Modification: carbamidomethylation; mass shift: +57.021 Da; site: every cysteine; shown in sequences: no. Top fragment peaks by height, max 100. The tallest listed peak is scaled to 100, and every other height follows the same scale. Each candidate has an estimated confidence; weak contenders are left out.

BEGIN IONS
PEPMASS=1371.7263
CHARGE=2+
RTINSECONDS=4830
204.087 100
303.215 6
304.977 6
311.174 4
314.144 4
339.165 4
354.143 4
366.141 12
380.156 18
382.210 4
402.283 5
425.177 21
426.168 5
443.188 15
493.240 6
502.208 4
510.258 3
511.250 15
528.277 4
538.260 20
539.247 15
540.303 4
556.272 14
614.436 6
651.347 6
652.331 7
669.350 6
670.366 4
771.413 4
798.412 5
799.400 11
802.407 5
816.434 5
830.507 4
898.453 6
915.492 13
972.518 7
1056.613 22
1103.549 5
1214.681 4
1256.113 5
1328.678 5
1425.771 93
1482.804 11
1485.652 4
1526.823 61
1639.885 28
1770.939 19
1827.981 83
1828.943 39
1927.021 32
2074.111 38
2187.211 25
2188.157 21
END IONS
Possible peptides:
1. EAGNAILFVGMITPNGTPESELVVKR (0.99)
PTMs: none | Monoisotopic mass: 2741.4422 Da | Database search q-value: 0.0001 | Protein match: Filamin-A (DPMN_032751, A0A9D4RKE0) | Protein positions: 786-811 | Taxon: Dreissena polymorpha | Measured neutral mass: 2741.438 Da
Explained peaks:
- 303.215: y2
- 402.283: y3
- 614.436: y5
- 830.507: y7
- 1056.613: y9
- 1214.681: y11
- 1425.771: y13
- 1526.823: y14
- 1639.885: y15
- 1770.939: y16
- 1827.981: y17
- 1927.021: y18
- 2074.111: y19
- 2187.211: y20
- 443.188: b5
- 556.272: b6
- 669.350: b7
- 816.434: b8
- 915.492: b9
- 972.518: b10
- 1103.549: b11
- 354.143: b4-H2O
- 425.177: b5-H2O
- 426.168: b5-NH3
- 538.260: b6-H2O
- 539.247: b6-NH3
- 651.347: b7-H2O
- 652.331: b7-NH3
- 798.412: b8-H2O
- 799.400: b8-NH3
- 898.453: b9-NH3
- 528.277: a6
- 314.144: internal AGNA

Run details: The origin of the sample is Dreissena polymorpha. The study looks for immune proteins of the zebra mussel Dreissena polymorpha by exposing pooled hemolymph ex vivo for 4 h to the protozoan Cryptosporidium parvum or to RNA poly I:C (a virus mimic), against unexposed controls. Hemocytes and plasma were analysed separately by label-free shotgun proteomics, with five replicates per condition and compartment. Proteins were proteolysed with trypsin. Instrument = Q Exactive HF.